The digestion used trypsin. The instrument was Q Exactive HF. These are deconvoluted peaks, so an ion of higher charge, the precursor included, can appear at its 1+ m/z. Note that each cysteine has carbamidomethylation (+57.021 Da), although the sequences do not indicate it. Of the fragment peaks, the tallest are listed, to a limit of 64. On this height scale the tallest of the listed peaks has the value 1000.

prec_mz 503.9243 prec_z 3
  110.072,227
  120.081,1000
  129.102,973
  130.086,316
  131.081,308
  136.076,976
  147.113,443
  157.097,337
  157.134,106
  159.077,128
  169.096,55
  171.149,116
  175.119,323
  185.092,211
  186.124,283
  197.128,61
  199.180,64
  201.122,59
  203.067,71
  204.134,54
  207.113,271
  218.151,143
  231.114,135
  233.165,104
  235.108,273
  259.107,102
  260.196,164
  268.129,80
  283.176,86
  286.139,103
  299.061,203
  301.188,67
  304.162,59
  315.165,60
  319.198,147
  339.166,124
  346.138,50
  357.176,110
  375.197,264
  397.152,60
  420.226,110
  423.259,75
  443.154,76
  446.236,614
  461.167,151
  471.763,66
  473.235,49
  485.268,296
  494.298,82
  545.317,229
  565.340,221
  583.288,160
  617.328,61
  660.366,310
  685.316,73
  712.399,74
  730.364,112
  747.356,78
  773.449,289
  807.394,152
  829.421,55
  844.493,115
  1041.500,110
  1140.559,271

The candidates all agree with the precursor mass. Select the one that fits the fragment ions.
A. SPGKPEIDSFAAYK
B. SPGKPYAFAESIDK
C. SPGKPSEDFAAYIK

SPGKPSEDFAAYIK, option C. In terms of matched b and y ions, the counts are 3 for A, 3 for B and 8 for C.

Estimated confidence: very high
Annotated peaks:
y1 +K 147.113
y2 +I 260.196
y3 +Y 423.259
y4 +A 494.298
y5 +A 565.340
y6 +F 712.399
y10 1140.559
b2 +SP 185.092
y1-H2O 129.102
y1-NH3 130.086
a2 157.097
int(PGK) 283.176
F immonium 120.081
Y immonium 136.076